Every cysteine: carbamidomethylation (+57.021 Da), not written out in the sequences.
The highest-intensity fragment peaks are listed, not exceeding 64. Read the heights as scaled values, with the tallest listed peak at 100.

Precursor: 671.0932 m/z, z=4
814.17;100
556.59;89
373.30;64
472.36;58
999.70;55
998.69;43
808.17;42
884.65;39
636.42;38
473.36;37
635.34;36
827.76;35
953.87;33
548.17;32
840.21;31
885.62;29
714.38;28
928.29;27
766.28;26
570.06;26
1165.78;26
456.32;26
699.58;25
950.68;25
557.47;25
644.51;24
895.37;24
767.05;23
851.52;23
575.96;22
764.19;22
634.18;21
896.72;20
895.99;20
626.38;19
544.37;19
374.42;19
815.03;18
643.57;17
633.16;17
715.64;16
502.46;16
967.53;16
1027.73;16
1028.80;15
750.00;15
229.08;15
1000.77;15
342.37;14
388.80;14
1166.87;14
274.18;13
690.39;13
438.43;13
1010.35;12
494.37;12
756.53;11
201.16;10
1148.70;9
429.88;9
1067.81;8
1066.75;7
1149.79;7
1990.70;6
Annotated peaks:
y4 544.37
y5 +V 643.57
y6 +A 714.38
y9 +AEL 1027.73
y14++ 766.28
y15++ +M(ox) 840.21
y17++ +VQ 953.87
y17+++ 636.42
y18++ +L 1010.35
y22+++ 814.17
b7++ 388.80
b8++ +V 438.43
b9++ +Q 502.46
b13++ 690.39
b14++ +F 764.19
b17++ +QAE 928.29
b22+++ 808.17
y5-NH3 626.38
b10++ or b16+++ 575.96
y7 or b15++ 827.76
ID: NKPDHALVQM(ox)GDGFQAELAVHFLK, 99%
Chemical formula: C120H185N33O35S | Intensity explained: 34% | Cleavages seen: 14 of 23 | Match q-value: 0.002 | Order not shown by the fragments: N1-K2, P3-A6, G11-G13, A16-E17, H21-F22, L23-K24

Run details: Origin (species): Arabidopsis thaliana. Digested with trypsin. The instrument in this experiment was LTQ Orbitrap Velos. Fragment m/z values are accurate only to about 0.5.